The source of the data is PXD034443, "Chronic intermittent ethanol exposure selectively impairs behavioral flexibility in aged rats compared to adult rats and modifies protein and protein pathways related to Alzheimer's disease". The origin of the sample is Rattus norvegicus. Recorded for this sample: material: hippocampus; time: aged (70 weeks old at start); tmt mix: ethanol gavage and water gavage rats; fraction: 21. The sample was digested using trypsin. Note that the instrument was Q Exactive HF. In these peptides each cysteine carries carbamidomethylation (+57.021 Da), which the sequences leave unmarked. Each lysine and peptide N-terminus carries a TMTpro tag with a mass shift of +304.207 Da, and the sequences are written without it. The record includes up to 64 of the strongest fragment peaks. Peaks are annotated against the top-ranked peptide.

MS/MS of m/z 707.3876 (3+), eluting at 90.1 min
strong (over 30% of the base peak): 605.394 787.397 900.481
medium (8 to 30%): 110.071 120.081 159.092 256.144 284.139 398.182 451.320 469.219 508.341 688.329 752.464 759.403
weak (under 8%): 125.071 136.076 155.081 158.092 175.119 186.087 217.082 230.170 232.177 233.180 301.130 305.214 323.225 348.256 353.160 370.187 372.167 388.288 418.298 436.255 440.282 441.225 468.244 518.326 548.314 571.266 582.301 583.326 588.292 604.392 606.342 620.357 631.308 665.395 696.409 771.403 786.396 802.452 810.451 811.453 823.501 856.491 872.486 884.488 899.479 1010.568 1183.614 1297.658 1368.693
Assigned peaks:
imm F	120.081
imm Y	136.076
PG internal	155.081
NA-CO internal	158.092
imm W	159.092
NA internal	186.087
PW-CO internal	256.144
PW internal	284.139
WN internal	301.130
whole tag	305.214
WNA internal	372.167
PWN internal	398.182
y1	451.320
b1	468.244
PWNA internal	469.219
y2	508.341
y3	605.394
b2	631.308
b3	688.329
y4	752.464
a4	759.403
b4	787.397
y5	823.501
a5	872.486
b5	900.481
b7	1183.614
b8	1297.658
b9	1368.693
Interpretation: M[+31.9898]YGVLPWNAFPGK
Match confidence: high
Other candidates: -
PTMs: dioxidation on M1
Chemical formula: C88[13C]14H152N18[15N]4O24S
Measured neutral mass: 2119.141 Da